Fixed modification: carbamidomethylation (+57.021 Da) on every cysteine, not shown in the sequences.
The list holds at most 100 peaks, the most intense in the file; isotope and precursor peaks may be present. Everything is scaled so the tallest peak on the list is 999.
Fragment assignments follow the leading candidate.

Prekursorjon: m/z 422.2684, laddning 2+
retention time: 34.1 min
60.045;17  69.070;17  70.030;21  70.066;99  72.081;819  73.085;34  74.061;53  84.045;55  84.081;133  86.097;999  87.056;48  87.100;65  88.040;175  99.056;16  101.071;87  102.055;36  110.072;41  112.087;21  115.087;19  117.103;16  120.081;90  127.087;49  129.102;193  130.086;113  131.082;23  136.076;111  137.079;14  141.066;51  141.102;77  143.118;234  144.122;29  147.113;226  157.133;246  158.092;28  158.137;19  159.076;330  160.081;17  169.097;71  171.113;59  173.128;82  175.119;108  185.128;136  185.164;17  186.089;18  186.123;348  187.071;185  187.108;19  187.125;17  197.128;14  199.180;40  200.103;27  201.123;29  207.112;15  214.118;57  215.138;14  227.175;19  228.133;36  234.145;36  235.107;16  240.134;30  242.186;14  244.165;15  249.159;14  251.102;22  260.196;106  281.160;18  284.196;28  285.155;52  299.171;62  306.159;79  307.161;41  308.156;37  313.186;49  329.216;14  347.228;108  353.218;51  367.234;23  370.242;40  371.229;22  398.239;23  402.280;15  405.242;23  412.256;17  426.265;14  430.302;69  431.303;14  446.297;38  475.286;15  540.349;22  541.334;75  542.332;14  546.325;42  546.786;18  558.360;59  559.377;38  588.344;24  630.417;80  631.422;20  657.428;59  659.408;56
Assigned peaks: y1 +K (147.113) | y2 +I (260.196) | y3 +S (347.228) | y4 +V (446.297) | y5 +L (559.377) | y6 +A (630.417) | b2 +NV (214.118) | b3 +A (285.155) | b4 +L (398.239) | y1-H2O (129.102) | y1-NH3 (130.086) | y2-H2O (242.186) | y3-H2O (329.216) | y4-NH3 2+ (215.138) | a1 (87.056) | a2 (186.123) | a4 (370.242) | int. VA-CO (143.118) | int. AL-CO (157.133) | int. VS-H2O (169.097) | int. VA (171.113) | int. SI-CO (173.128) | int. AL (185.128) | int. VS (187.108) | int. SI (201.123) | int. VAL (284.196) | int. ALVS (371.229) | imm. S (60.045) | imm. V (72.081) | imm. K-NH3 (84.081) | imm. L/I (86.097) | imm. V 13C (73.085) | imm. L/I 13C (87.100) | int. VA-CO 13C (144.122) | int. AL-CO 13C (158.137) | a2 13C (187.125) | y6 13C (631.422)
Match: NVALVSIK (0.99)
Modifications: none
Monoisotopic mass: 842.5226 Da
Precursor error: -0.4 ppm
Neutral mass: 842.522 Da

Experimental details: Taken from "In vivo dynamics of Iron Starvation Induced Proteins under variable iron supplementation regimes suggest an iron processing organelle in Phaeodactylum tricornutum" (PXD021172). The sample analysed here came from Phaeodactylum tricornutum. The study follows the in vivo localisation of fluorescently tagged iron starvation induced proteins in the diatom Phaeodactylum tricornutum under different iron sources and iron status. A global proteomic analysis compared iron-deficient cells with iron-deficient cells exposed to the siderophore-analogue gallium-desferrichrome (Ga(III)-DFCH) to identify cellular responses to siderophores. Sample conditions: material: cells. The protease used was trypsin. Instrument = Q Exactive Plus.